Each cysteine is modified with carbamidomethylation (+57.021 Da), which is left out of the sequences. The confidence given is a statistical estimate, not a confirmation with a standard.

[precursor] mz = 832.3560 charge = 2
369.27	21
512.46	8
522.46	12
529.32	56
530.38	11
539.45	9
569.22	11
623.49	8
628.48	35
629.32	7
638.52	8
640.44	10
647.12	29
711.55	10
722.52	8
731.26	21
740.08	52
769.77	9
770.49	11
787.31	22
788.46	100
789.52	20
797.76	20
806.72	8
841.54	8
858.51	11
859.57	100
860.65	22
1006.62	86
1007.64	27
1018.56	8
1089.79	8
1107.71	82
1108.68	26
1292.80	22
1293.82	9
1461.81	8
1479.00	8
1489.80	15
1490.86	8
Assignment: GQGEGQTFACVCGHR 99%
Elemental formula: C66H102N24O23S2; Theoretical neutral mass: 1662.6991 Da; Intensity explained: 86%; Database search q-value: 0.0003; Organism: Bacillus subtilis; Residues the ladder does not order: G1-Q2, G5-Q6, G13-H14
Peak annotations:
mz,ion
369.27,y3
529.32,y4
628.48,y5
788.46,y6
859.57,y7
1006.62,y8
1107.71,y9
1292.80,y11
647.12,y11^2
711.55,y12^2
740.08,y13^2
1489.80,b14
512.46,y4-NH3
770.49,y6-H2O
841.54,y7-H2O
1089.79,y9-H2O
539.45,b6-H2O
640.44,b7-H2O
858.51,b9-H2O
1018.56,b10-H2O
1461.81,y13-NH3 or a14
530.38,y4 13C
629.32,y5 13C
789.52,y6 13C
860.65,y7 13C
1007.64,y8 13C
1108.68,y9 13C
1293.82,y11 13C
1490.86,b14 13C

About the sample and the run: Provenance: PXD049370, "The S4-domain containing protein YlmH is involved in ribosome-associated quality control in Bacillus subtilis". Biological source: Bacillus subtilis subsp. subtilis str. 168. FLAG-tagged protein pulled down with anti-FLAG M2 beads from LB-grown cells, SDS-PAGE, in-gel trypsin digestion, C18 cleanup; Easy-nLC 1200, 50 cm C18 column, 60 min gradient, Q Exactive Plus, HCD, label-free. Conditions of this sample: strain: 168; material: cells; medium: LB; extract: anti-FLAG affinity pull-down, in-gel tryptic digest. The digest was prepared with trypsin. Which instrument? Q Exactive Plus. Fragments were measured at unit resolution, so match them within 0.5 m/z.